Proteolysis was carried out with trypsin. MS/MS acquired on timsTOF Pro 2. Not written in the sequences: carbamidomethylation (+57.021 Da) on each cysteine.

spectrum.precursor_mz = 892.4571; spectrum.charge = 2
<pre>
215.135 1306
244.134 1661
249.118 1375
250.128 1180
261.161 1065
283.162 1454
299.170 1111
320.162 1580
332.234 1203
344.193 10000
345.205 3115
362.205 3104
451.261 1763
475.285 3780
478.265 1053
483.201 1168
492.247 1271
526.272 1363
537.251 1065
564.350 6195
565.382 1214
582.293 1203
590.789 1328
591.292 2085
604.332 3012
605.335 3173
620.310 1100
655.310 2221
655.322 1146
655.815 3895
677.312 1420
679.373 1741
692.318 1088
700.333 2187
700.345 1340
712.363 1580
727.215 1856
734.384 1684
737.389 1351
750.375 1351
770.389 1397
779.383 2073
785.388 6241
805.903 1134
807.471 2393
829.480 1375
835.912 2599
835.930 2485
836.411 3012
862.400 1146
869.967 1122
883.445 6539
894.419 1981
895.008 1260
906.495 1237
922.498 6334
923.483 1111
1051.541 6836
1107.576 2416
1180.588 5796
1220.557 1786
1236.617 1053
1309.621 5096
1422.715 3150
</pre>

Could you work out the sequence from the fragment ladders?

In neutral form, the 2+ precursor at m/z 892.4571 has a mass of 1782.900 Da.

y series, C-terminal end first, starting from the mass of water plus a proton (19.018):
y? 451.261: +432.243 = residues left unassigned
y? 564.350: +113.089 = L/I
y? 679.373: +115.023 = D
y? 807.471: +128.098 = K
y? 922.498: +115.027 = D
y? 1051.541: +129.043 = E
y? 1180.588: +129.047 = E
y? 1309.621: +129.033 = E
y? 1422.715: +113.094 = L/I
Last y -> MH+ (whole peptide): 361.19 = residues left unassigned

b ions: N-terminus first, starting mass one proton (1.007):
b2 215.135: +214.128 = perhaps L/I + T (order unknown)
b3 362.205: +147.070 = F
b4 475.285: +113.080 = L/I
b5 604.332: +129.047 = E
b7 862.400: +258.068 = possibly E + E
b? 1220.557: +358.157 = residues left unassigned

These singly charged ions give only part of the sequence: {214.128}FLEEEDKDL{432.243}. Mass does not tell L from I, so L stands for either.

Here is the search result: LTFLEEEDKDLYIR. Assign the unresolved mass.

Gap 214.128 -> LT (214.132)
Gap 432.243 -> YIR (432.249)
Whole peptide: calculated 1782.904 Da, measured 1782.900.

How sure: very strong, 99%
Labelled peaks: b2 = 215.135; b3-18 = 344.193; b3 = 362.205; y3 = 451.261; b4 = 475.285; y8^2+ = 526.272; y4 = 564.350; y9-17^2+ = 582.293; y9^2+ = 590.789; b5 = 604.332; y10^2+ = 655.322; y5 = 679.373; y12^2+ = 785.388; y6 = 807.471; y13^2+ = 835.912; y13^2+ isotope = 836.411; b7 = 862.400; parent-18^2+ = 883.445; y7 = 922.498; y8 = 1051.541; y9 = 1180.588; b10 = 1220.557; y10 = 1309.621; y11 = 1422.715